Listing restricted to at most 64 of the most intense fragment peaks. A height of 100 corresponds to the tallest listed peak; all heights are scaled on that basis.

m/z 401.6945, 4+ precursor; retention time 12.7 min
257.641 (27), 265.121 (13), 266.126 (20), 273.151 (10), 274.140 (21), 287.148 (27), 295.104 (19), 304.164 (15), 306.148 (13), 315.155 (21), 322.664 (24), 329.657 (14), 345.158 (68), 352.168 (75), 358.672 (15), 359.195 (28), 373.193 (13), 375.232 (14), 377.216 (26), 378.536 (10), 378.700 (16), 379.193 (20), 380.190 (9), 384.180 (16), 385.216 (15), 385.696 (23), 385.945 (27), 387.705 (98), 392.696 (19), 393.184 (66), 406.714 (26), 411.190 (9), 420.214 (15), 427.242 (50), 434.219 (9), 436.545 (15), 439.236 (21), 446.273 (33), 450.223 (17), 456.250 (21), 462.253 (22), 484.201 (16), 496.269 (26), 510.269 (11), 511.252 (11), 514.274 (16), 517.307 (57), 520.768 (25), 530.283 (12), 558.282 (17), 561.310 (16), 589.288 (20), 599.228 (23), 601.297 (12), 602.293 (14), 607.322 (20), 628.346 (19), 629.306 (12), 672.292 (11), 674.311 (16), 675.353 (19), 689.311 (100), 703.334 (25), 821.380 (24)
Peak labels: 385.696 is p-CH4SO++++ | 385.945 is p-CH4SO++++ 13C | 411.190 is y7++ | 450.223 is y4 | 484.201 is b5 | 511.252 is y9++ | 629.306 is y11++ | 674.311 is y6 | 821.380 is y7
Likeliest peptide: AM(+15.99)GAHVTVFSHTDSK (confidence 0.90)
Molecular formula: C68H106N20O23S | Error: +1.8 ppm | Intensity explained: 10% | Backbone bonds with an ion: 6 of 14 | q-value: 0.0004 | Taxon: Myxococcus xanthus | Measured neutral mass: 1602.749 Da | Order taken from the database: A1-A4, T7-V8, S10-H11, T12-K15

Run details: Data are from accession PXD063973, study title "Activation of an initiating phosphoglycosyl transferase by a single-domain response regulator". Sample organism: Myxococcus xanthus DK 1622. The sample: strain: DK1622 background; material: cells. Proteolytic enzyme: trypsin. Mass spectrometer Orbitrap Exploris 480, fragmentation HCD.